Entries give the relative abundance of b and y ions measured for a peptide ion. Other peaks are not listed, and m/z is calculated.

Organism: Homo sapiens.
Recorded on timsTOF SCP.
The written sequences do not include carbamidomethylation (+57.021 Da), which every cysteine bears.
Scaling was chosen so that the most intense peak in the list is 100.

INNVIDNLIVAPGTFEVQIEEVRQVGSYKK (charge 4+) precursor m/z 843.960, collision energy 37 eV
(342.177, 43) b3
(441.246, 49) b4
(532.814, 62) y9^2
(554.330, 41) b5
(669.357, 19) b6
(782.428, 28) y13^2
(783.400, 37) b7
(831.962, 40) y14^2
(896.484, 26) b8
(1009.568, 47) b9
(1020.542, 40) y17^2
(1049.052, 52) y18^2
(1097.579, 100) y19^2
(1108.636, 27) b10
(1133.097, 56) y20^2
(1179.673, 23) b11
(1182.632, 44) y21^2

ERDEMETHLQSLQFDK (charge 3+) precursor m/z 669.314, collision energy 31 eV
(409.208, 85) y3
(446.179, 37) b7^2
(530.221, 87) b4
(571.251, 100) b9^2
(650.351, 49) y5
(790.304, 49) b6
(865.441, 23) y7
(1028.410, 41) b8
(1115.584, 50) y9

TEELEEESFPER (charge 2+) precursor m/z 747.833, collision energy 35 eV
(231.098, 28) b2
(304.162, 24) y2
(360.140, 72) b3
(401.214, 100) y3
(473.224, 50) b4
(548.283, 30) y4
(602.267, 30) b5
(635.315, 38) y5
(731.309, 32) b6
(764.357, 46) y6
(860.352, 22) b7
(893.400, 47) y7
(947.384, 10) b8
(1022.443, 85) y8
(1094.452, 21) b9
(1135.527, 24) y9
(1264.569, 20) y10

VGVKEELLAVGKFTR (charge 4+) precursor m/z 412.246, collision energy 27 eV
(276.169, 51) y4^2
(304.679, 86) y5^2
(354.214, 100) y6^2
(389.732, 78) y7^2
(423.235, 78) y3
(446.274, 67) y8^2
(551.330, 45) y4
(608.352, 68) y5
(695.906, 53) y12^2
(707.420, 47) y6
(778.457, 65) y7
(891.541, 44) y8
(1004.625, 77) y9
(1133.668, 44) y10

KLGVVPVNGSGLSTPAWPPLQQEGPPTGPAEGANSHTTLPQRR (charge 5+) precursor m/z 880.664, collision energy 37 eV
(398.276, 55) b4
(436.259, 91) y7^2
(497.345, 90) b5
(605.326, 69) y10^2
(669.355, 49) y12^2
(669.415, 18) y5
(693.466, 35) b7
(846.432, 100) y16^2
(945.482, 80) y18^2
(994.009, 79) y19^2
(1022.520, 72) y20^2
(1087.041, 92) y21^2
(1151.070, 95) y22^2
(1368.694, 62) y26^2

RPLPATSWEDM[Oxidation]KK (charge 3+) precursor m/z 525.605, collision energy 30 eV
(367.245, 100) b3
(422.243, 44) y3
(426.700, 63) y6^2
(470.216, 52) y7^2
(535.335, 78) b5
(537.270, 22) y4
(636.383, 60) b6
(666.313, 47) y5
(723.415, 43) b7
(852.392, 43) y6
(939.424, 41) y7

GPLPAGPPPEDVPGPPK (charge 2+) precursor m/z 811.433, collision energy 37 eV
(365.218, 53) b4
(398.240, 50) y4
(436.255, 69) b5
(493.277, 100) b6
(495.293, 58) y5
(590.330, 60) b7
(594.361, 67) y6
(687.382, 21) b8
(1028.505, 7) b11
(1032.536, 26) y10
(1129.589, 38) y11
(1186.610, 25) y12
(1257.647, 58) y13
(1354.700, 31) y14
(1467.784, 38) y15

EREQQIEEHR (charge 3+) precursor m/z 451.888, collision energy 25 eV
(285.635, 45) y4^2
(312.178, 43) y2
(336.159, 34) b5^2
(342.177, 26) y5^2
(392.701, 24) b6^2
(415.194, 22) b3
(441.220, 43) y3
(521.744, 26) b8^2
(543.252, 67) b4
(570.263, 100) y4
(671.311, 59) b5
(683.347, 47) y5
(784.395, 17) b6
(811.406, 8) y6
(913.437, 10) b7
(939.464, 30) y7

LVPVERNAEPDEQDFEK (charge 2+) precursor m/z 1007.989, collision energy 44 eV
(538.251, 14) y4
(666.309, 72) y5
(694.425, 99) b6
(808.468, 87) b7
(1008.547, 100) b9
(1207.511, 81) y10

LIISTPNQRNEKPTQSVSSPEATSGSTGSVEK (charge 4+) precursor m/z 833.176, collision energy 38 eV
(476.733, 68) y10^2
(519.277, 51) y5
(620.325, 58) y6
(625.299, 68) y13^2
(952.458, 47) y10
(997.537, 100) b18^2
(1154.101, 51) b21^2
(1336.623, 6) y14

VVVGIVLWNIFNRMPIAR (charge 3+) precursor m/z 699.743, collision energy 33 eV
(456.293, 60) y4
(567.386, 74) b6
(815.456, 89) y13^2
(900.509, 31) y15^2
(950.043, 100) y16^2

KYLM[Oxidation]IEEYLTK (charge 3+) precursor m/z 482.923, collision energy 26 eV
(276.646, 100) b4^2
(292.166, 26) b2
(405.250, 62) b3
(524.308, 57) y4
(543.762, 67) b8^2
(552.285, 39) b4
(653.350, 79) y5
(665.369, 53) b5
(782.393, 54) y6
(895.477, 15) y7
(923.454, 32) b7